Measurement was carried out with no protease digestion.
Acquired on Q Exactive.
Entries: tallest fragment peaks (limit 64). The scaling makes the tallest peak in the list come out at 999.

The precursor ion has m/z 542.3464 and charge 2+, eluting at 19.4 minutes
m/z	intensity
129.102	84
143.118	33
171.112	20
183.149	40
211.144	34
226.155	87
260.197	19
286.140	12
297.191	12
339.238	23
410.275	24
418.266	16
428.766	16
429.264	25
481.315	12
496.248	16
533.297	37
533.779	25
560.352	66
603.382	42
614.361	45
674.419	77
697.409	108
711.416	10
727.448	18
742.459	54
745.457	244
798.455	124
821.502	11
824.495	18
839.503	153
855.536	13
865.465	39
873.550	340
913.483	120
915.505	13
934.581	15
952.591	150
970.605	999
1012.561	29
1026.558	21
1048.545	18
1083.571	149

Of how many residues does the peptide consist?
A total of 11 residues.

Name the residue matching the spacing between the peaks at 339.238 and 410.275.
Observed 71.037, residue mass 71.037, matched to alanine (A).

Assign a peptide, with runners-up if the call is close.
IPKAAGKGTKL (firm, 99%)

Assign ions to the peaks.
183.149	a2
211.144	b2
226.155	internal PK
260.197	y2
297.191	internal PKA
339.238	b3
410.275	b4
418.266	y4
428.766	y9-NH3^2
481.315	b5
603.382	y6
674.419	y7
727.448	y8-H2O
745.457	y8
824.495	b9
855.536	y9-H2O
873.550	y9
934.581	b10-H2O
952.591	b10
970.605	y10

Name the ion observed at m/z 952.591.
You are looking at b10 at m/z 952.591, which corresponds to the first 10 residues (IPKAAGKGTK), charge 1+.

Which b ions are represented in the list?
b2, b3, b4, b5, b9 and b10.

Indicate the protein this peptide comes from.
Tigger transposable element-derived protein 2 (TIGD2, Q4W5G0), residues 135 to 145.

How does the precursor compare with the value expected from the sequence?
Computed m/z 542.3479, giving -2.7 ppm error.